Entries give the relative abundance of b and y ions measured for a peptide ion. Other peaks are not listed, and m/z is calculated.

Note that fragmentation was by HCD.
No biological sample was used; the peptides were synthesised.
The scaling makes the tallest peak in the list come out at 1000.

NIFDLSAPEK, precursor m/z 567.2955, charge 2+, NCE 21
mass:228.134 | h:440 | label:b2
mass:373.208 | h:70 | label:y3
mass:375.203 | h:60 | label:b3
mass:444.245 | h:50 | label:y4
mass:453.732 | h:30 | label:y8^2
mass:490.230 | h:30 | label:b4
mass:510.274 | h:30 | label:y9^2
mass:531.277 | h:80 | label:y5
mass:603.314 | h:20 | label:b5
mass:644.361 | h:50 | label:y6
mass:690.346 | h:20 | label:b6
mass:759.388 | h:160 | label:y7
mass:906.457 | h:1000 | label:y8

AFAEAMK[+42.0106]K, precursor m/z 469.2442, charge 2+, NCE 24
mass:147.113 | h:30 | label:y1
mass:219.113 | h:400 | label:b2
mass:290.150 | h:90 | label:b3
mass:317.218 | h:40 | label:y2
mass:360.191 | h:60 | label:y6^2
mass:419.193 | h:40 | label:b4
mass:433.726 | h:90 | label:y7^2
mass:448.259 | h:80 | label:y3
mass:519.296 | h:240 | label:y4
mass:648.339 | h:300 | label:y5
mass:719.376 | h:1000 | label:y6
mass:866.444 | h:30 | label:y7

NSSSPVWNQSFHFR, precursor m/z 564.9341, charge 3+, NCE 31
mass:175.119 | h:270 | label:y1
mass:202.082 | h:540 | label:b2
mass:289.114 | h:90 | label:b3
mass:322.187 | h:290 | label:y2
mass:347.177 | h:20 | label:y5^2
mass:376.146 | h:40 | label:b4
mass:411.206 | h:30 | label:y6^2
mass:459.246 | h:270 | label:y3
mass:468.228 | h:120 | label:y7^2
mass:561.267 | h:550 | label:y8^2
mass:572.267 | h:20 | label:b6
mass:606.315 | h:210 | label:y4
mass:610.802 | h:180 | label:y9^2
mass:659.328 | h:1000 | label:y10^2
mass:693.347 | h:520 | label:y5
mass:702.844 | h:230 | label:y11^2
mass:746.360 | h:70 | label:y12^2
mass:758.347 | h:20 | label:b7
mass:789.876 | h:50 | label:y13^2
mass:821.405 | h:330 | label:y6
mass:935.448 | h:680 | label:y7
mass:1121.528 | h:820 | label:y8
mass:1220.596 | h:120 | label:y9
mass:1317.649 | h:50 | label:y10

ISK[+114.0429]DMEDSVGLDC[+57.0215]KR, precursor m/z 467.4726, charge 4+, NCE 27
mass:175.119 | h:100 | label:y1
mass:201.123 | h:180 | label:b2
mass:232.126 | h:150 | label:y3^2
mass:279.648 | h:30 | label:b4^2
mass:289.639 | h:70 | label:y4^2
mass:303.214 | h:20 | label:y2
mass:312.164 | h:30 | label:y8^3
mass:345.168 | h:20 | label:b5^2
mass:346.181 | h:60 | label:y5^2
mass:374.692 | h:730 | label:y6^2
mass:424.226 | h:400 | label:y7^2
mass:443.261 | h:30 | label:b3
mass:463.245 | h:210 | label:y3
mass:467.742 | h:770 | label:y8^2
mass:525.256 | h:900 | label:y9^2
mass:556.256 | h:130 | label:y13^3
mass:558.288 | h:90 | label:b4
mass:560.253 | h:120 | label:b9^2
mass:578.271 | h:430 | label:y4
mass:585.266 | h:530 | label:y14^3
mass:589.777 | h:440 | label:y10^2
mass:655.297 | h:160 | label:y11^2
mass:689.329 | h:90 | label:b5
mass:691.356 | h:150 | label:y5
mass:712.811 | h:430 | label:y12^2
mass:748.377 | h:1000 | label:y6
mass:818.371 | h:20 | label:b6
mass:847.445 | h:90 | label:y7
mass:934.477 | h:30 | label:y8

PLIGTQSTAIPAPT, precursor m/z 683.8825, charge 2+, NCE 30
mass:120.066 | h:30 | label:y1
mass:211.144 | h:40 | label:b2
mass:217.118 | h:1000 | label:y2
mass:288.155 | h:40 | label:y3
mass:324.228 | h:20 | label:b3
mass:385.208 | h:190 | label:y4
mass:482.297 | h:20 | label:b5
mass:610.356 | h:30 | label:b6
mass:697.388 | h:20 | label:b7
mass:798.436 | h:20 | label:b8
mass:869.473 | h:140 | label:b9
mass:982.557 | h:130 | label:b10
mass:1150.647 | h:40 | label:b12

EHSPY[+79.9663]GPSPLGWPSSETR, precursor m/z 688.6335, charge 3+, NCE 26
mass:175.119 | h:30 | label:y1
mass:267.109 | h:10 | label:b2
mass:276.167 | h:10 | label:y2
mass:338.667 | h:290 | label:y6^2
mass:354.141 | h:10 | label:b3
mass:431.706 | h:80 | label:y7^2
mass:492.241 | h:30 | label:y4
mass:516.695 | h:50 | label:b9^2
mass:565.285 | h:270 | label:y10^2
mass:573.237 | h:30 | label:b10^2
mass:579.273 | h:70 | label:y5
mass:601.748 | h:80 | label:b11^2
mass:676.326 | h:1000 | label:y6
mass:694.787 | h:100 | label:b12^2
mass:751.245 | h:30 | label:b6
mass:862.405 | h:120 | label:y7
mass:919.427 | h:290 | label:y8
mass:935.329 | h:140 | label:b8
mass:1032.511 | h:40 | label:y9
mass:1129.564 | h:40 | label:y10
mass:1145.466 | h:60 | label:b10
mass:1202.488 | h:160 | label:b11
mass:1388.567 | h:50 | label:b12

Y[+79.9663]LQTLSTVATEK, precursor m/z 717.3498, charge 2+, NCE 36
mass:147.113 | h:250 | label:y1
mass:276.155 | h:190 | label:y2
mass:357.121 | h:490 | label:b2
mass:368.198 | h:10 | label:y7^2
mass:377.203 | h:530 | label:y3
mass:448.240 | h:690 | label:y4
mass:485.180 | h:300 | label:b3
mass:547.309 | h:260 | label:y5
mass:586.227 | h:120 | label:b4
mass:648.356 | h:270 | label:y6
mass:735.388 | h:1000 | label:y7
mass:848.472 | h:460 | label:y8
mass:949.520 | h:640 | label:y9
mass:1077.579 | h:140 | label:y10

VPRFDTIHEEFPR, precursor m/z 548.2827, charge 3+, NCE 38
mass:175.119 | h:420 | label:y1
mass:197.128 | h:100 | label:b2
mass:272.172 | h:180 | label:y2
mass:308.166 | h:30 | label:b5^2
mass:407.696 | h:480 | label:y6^2
mass:419.240 | h:290 | label:y3
mass:483.761 | h:90 | label:b8^2
mass:548.283 | h:820 | label:y4
mass:612.804 | h:50 | label:b10^2
mass:615.325 | h:560 | label:b5
mass:645.809 | h:40 | label:y10^2
mass:677.325 | h:1000 | label:y5
mass:716.373 | h:560 | label:b6
mass:772.386 | h:90 | label:y12^2
mass:814.384 | h:440 | label:y6
mass:829.457 | h:410 | label:b7